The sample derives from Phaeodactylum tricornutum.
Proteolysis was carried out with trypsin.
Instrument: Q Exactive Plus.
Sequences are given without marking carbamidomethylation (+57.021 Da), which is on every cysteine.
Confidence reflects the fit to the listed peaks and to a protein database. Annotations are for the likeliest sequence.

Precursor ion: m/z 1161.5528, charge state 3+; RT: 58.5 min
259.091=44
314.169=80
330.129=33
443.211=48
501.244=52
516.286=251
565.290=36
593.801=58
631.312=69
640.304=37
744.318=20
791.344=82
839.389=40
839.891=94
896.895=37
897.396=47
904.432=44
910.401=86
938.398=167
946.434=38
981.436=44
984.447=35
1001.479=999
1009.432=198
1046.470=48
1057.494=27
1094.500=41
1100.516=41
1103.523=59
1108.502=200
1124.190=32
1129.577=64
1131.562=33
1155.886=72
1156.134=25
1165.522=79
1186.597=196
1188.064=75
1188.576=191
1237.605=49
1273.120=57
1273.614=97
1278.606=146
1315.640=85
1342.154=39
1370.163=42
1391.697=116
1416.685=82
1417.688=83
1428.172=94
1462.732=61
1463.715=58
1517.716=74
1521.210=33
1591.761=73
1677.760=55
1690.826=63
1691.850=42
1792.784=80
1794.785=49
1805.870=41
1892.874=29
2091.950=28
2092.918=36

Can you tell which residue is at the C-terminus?
R, arginine.

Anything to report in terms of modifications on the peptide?
None to report.

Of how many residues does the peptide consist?
Length: 32 residues.

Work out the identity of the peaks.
{"516.286": "y5", "631.312": "y6", "791.344": "y7", "904.432": "y8", "1001.479": "y9", "501.244": "y9^2+", "1129.577": "y10", "565.290": "y10^2+", "1186.597": "y11", "593.801": "y11^2+", "1315.640": "y12", "1416.685": "y13", "1517.716": "y14", "1677.760": "y15", "839.389": "y15^2+", "1792.784": "y16", "896.895": "y16^2+", "946.434": "y17^2+", "2091.950": "y19", "1046.470": "y19^2+", "1188.064": "y22^2+", "1237.605": "y23^2+", "1273.120": "y24^2+", "1370.163": "y26^2+", "314.169": "b3", "443.211": "b4", "744.318": "b6", "938.398": "b8", "1009.432": "b9", "1108.502": "b10", "1165.522": "b11", "1278.606": "b12", "1391.697": "b13", "1462.732": "b14", "1591.761": "b15", "1690.826": "b16", "1805.870": "b17", "984.447": "y9-17", "1094.500": "y20-17^2+", "910.401": "a8", "981.436": "a9", "259.091": "EE internal", "330.129": "AEE internal", "897.396": "y16^2+ isotope", "1273.614": "y24^2+ isotope", "1417.688": "y13 isotope"}

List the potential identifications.
LAEEWDGHAVGLIAEVDCTTEGKPLCDANGVR
P(correct): 99%

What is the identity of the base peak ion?
That's y9 at m/z 1001.479, in other words the last 9 residues (PLCDANGVR), charge 1+.

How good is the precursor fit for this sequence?
Calculated m/z: 1161.5487; error: +3.5 ppm.

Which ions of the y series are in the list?
y5, y6, y7, y8, y9, y10, y11, y12, y13, y14, y15, y16, y17, y19, y22, y23, y24 and y26.

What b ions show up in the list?
b3, b4, b6, b8, b9, b10, b11, b12, b13, b14, b15, b16 and b17.